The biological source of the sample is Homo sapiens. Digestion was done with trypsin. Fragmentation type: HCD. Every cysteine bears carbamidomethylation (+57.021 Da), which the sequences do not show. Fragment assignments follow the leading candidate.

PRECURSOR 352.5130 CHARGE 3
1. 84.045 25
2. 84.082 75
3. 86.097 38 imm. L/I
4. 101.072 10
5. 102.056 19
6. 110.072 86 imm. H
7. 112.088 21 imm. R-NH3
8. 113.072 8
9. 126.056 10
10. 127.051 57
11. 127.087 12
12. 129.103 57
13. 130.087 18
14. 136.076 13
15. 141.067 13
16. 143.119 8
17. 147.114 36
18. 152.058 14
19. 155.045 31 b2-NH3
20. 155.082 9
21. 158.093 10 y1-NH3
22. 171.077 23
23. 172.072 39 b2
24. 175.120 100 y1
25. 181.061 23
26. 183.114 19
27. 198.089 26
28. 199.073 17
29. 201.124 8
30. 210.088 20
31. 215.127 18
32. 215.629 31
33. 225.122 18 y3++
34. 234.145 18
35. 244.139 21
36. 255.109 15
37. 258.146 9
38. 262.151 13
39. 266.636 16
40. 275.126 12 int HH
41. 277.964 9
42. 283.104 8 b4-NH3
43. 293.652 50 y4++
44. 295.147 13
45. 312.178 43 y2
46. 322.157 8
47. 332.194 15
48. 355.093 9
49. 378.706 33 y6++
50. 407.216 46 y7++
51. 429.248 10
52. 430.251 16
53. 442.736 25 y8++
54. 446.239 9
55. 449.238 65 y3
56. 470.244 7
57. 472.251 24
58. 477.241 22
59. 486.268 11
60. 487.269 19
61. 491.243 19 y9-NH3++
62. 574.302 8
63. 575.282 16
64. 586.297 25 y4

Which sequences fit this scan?
GNAGGLHHHR
Confidence: 0.99

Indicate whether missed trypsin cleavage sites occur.
No site was missed.

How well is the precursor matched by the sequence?
The calculated m/z comes out at 352.5129, for an error of +0.2 ppm.

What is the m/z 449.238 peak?
It is y3 at m/z 449.238: the last 3 residues (HHR), charge 1+.